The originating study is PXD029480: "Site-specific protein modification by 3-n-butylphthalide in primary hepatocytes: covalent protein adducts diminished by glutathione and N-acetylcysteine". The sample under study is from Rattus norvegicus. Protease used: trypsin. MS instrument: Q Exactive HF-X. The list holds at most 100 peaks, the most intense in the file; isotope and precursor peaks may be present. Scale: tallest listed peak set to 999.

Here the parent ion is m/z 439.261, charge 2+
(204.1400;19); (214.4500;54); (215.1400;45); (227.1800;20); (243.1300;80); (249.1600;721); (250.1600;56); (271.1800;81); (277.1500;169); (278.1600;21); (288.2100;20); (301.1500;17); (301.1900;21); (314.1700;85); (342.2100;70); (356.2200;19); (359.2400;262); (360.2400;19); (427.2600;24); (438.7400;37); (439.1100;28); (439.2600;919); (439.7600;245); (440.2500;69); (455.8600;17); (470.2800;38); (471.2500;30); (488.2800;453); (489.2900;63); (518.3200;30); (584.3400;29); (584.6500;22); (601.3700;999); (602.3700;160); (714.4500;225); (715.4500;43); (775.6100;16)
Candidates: {"YLIEAIR": "uncertain, 50%", "YLLEALR": "uncertain, 50%"}
The sequence fits with Ile and with Leu.
Neutral mass: 876.507 Da
Fragment assignments, assuming the first: 601.3700: y5, 439.2600: prec^2+, 249.1600: a2, 488.2800: y4, 359.2400: y3, 439.7600: prec^2+ isotope, 714.4500: y6, 277.1500: b2, 602.3700: y5 isotope, 314.1700: int(IEA), 271.1800: y2-NH3, 342.2100: y3-NH3, 715.4500: y6 isotope, 470.2800: y4-H2O, 471.2500: y4-NH3, 584.3400: y5-NH3, 301.1900: y5^2+, 360.2400: y3 isotope, 356.2200: int(LIE)